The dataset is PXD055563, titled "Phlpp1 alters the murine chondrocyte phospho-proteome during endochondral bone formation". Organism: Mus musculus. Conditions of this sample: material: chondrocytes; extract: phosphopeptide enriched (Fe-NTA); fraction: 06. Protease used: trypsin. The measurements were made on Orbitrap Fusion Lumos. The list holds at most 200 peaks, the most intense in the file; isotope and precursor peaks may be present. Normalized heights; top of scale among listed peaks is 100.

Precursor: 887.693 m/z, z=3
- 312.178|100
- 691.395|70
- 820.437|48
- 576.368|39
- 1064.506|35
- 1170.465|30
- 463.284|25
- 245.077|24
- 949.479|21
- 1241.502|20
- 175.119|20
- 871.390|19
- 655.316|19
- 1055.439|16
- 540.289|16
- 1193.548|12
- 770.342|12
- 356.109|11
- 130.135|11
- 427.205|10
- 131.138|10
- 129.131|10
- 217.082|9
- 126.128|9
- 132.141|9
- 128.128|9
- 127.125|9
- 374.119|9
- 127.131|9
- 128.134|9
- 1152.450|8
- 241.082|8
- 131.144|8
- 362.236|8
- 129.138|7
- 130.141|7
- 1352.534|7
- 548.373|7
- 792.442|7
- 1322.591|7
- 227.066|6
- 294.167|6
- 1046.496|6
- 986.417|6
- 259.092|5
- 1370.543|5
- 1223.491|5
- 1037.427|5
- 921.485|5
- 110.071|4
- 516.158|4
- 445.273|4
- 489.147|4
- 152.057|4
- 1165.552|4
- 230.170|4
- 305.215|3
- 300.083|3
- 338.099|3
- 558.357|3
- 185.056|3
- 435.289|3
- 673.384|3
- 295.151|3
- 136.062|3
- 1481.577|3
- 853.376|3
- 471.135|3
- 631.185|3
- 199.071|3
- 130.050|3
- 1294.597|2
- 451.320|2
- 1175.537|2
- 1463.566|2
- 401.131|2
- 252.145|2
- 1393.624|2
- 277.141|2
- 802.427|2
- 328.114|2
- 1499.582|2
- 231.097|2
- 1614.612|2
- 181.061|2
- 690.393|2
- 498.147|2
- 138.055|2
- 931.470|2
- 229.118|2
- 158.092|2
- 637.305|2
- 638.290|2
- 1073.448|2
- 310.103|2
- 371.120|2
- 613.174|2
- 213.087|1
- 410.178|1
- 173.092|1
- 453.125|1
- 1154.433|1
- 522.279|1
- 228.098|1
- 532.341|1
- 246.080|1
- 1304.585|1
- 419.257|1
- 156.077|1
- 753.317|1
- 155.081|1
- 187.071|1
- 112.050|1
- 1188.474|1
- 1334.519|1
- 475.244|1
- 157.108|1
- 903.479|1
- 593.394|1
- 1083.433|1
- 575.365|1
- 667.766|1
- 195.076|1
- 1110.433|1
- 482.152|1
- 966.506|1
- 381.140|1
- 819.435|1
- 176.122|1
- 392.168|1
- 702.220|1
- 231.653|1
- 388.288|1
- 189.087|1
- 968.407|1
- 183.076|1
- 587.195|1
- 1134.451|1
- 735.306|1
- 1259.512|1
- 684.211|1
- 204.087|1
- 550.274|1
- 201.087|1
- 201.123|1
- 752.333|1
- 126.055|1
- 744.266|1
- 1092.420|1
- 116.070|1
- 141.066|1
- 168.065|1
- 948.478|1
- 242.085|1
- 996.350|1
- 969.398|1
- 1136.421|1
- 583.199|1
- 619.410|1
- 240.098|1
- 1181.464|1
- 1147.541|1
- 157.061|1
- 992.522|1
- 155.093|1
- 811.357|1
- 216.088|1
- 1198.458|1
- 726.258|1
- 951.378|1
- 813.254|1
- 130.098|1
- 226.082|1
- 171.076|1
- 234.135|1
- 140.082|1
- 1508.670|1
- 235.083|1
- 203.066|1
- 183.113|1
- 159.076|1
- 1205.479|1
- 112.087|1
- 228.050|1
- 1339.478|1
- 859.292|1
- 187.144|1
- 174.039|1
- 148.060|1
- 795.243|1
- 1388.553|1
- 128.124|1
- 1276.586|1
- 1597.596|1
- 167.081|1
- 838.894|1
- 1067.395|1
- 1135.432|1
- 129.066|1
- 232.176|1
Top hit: [TMTpro]-GTLDEEDEEADS[Phospho]DTDDIDHR
Probability correct: 0.99
Alternative assignments: none close
Monoisotopic mass: 2660.0571 Da
Protein match: GPN-loop GTPase 1 (Gpn1, Q8VCE2)
Species: Mus musculus
Measured neutral mass: 2660.057 Da
Order taken from the database: D11-S12
Fragment assignments:
ion	m/z
immonium H	110.071
immonium R-NH3	112.087
tag reporter	126.128
tag reporter	127.125
tag reporter	127.131
tag reporter	128.124
tag reporter	128.128
tag reporter	128.134
tag reporter	129.131
tag reporter	129.138
tag reporter	130.135
tag reporter	130.141
tag reporter	131.138
tag reporter	131.144
tag reporter	132.141
y1-H2O	157.108
y1-NH3	158.092
int(AD-CO)	159.076
int(EA-CO)	173.092
y1	175.119
y1 M+1	176.122
int(EA-H2O)	183.076
int(AD)	187.071
int(DT-CO)	189.087
int(DT-H2O)	199.071
int(EA)	201.087
int(LD-CO)	201.123
int(DT)	217.082
int(DE-H2O)	227.066
int(LD)	229.118
int(EE-CO)	231.097
int(EE-H2O)	241.082
int(EE-H2O) M+1	242.085
int(DE)	245.077
int(DE) M+1	246.080
int(EE)	259.092
y2-H2O	294.167
y2-NH3	295.151
cleaved tag	305.215
y2	312.178
int(DEE-H2O)	356.109
b1	362.236
int(DEE)	374.119
y3-NH3	410.178
y3	427.205
a2	435.289
b2-H2O	445.273
b2	463.284
int(DEED)	489.147
y4-H2O	522.279
y4	540.289
a3	548.373
b3-H2O	558.357
b3	576.368
y5-H2O	637.305
y5-NH3	638.290
y5	655.316
b4-H2O	673.384
b4	691.395
y12-NH3++	726.258
y6-H2O	752.333
y6-NH3	753.317
y6	770.342
a5	792.442
b5-H2O	802.427
b5	820.437
y7-H2O	853.376
y7	871.390
a6	921.485
b6-H2O	931.470
b6	949.479
y8-H2O	968.407
y8	986.417
b7-H2O	1046.496
y9-H3PO4	1055.439
b7	1064.506
a8	1165.552
y10-H3PO4	1170.465
b8-H2O	1175.537
b8	1193.548
y11-H3PO4	1241.502
a9	1294.597
b9-H2O	1304.585
b9	1322.591
y11	1339.478
y12-H3PO4	1370.543
b10	1393.624
y13-H3PO4	1499.582
y14-H3PO4	1614.612